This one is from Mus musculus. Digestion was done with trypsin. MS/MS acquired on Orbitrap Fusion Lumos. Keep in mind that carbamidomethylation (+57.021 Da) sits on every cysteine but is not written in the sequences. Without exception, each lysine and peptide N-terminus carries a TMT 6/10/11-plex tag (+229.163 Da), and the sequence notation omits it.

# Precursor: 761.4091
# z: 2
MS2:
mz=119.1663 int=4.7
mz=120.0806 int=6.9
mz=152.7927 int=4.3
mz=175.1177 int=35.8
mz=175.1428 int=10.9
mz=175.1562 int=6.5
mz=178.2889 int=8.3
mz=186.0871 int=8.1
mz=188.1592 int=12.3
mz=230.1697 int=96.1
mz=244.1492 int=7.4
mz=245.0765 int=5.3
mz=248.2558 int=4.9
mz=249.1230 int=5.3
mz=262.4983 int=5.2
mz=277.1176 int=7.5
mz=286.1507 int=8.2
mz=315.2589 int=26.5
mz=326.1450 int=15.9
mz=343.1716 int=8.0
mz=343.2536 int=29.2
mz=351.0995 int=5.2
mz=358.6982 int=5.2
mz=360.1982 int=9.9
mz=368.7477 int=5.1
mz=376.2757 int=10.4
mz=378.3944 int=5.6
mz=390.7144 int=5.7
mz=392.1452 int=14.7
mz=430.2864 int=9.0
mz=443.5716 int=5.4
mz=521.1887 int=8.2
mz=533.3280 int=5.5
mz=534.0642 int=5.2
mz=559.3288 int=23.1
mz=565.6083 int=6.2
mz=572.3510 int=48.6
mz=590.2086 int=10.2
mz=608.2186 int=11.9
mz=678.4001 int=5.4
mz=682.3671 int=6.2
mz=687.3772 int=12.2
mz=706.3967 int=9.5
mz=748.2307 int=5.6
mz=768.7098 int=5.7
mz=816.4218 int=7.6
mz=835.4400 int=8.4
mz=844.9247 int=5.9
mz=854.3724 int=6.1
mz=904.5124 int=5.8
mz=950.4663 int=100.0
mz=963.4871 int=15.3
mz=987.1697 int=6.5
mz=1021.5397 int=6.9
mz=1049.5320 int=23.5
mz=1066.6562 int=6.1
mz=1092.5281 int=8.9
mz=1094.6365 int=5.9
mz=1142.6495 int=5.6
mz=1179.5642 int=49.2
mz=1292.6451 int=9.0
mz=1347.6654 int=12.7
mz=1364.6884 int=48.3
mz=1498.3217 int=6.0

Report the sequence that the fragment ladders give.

Precursor m/z = 761.4091, charge = 2+, neutral mass = 1520.804 Da.

y ladder as read from the C-terminus, with water plus a proton (19.018) as the base:
y1 175.1177: +156.0999 = R
y3 360.1982: +185.0805 = maybe A + N, or G + Q; order not shown
y5 572.3510: +212.1528 = maybe L/I + V; order not shown
y6 687.3772: +115.0262 = D
y7 816.4218: +129.0446 = E
y8 963.4871: +147.0653 = F
y9 1092.5281: +129.0410 = E
y10 1179.5642: +87.0361 = S
The gap from the last y ion to the whole peptide (MH+) is 342.25, which corresponds to L/I with the terminal +229.16

b series read N-terminus first; origin at a proton (1.007):
b1 343.2536: +342.2463 = L/I with the terminal +229.16
b2 430.2864: +87.0328 = S
b3 559.3288: +129.0424 = E
b4 706.3967: +147.0679 = F
b5 835.4400: +129.0433 = E
b6 950.4663: +115.0263 = D
b7 1049.5320: +99.0657 = V

The complement of y 360.1982 lies 113.09 from b 1049.5320: L/I

The steps fix LSEFEDVL[185.0805 Da]R, where a mass stands for residues that they leave open. Leu and Ile weigh the same, so both are written L.

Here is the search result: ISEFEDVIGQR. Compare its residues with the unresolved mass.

185.0805: GQ, 185.080 by calculation
Total: 1520.804 Da calculated, 1520.804 Da from the precursor.

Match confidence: 99%
Peaks accounted for: y1 (175.1177), y3 (360.1982), y5 (572.3510), y6 (687.3772), y7 (816.4218), y8 (963.4871), y9 (1092.5281), y10 (1179.5642), b1 (343.2536), b2 (430.2864), b3 (559.3288), b4 (706.3967), b5 (835.4400), b6 (950.4663), b7 (1049.5320), y2-NH3 (286.1507), y3-NH3 (343.1716), a1 (315.2589), a4 (678.4001), a7 (1021.5397), GQ internal (186.0871), ED internal (245.0765), EF-CO internal (249.1230), EF internal (277.1176), FED internal (392.1452), EFED internal (521.1887), immonium F (120.0806), intact tag (230.1697)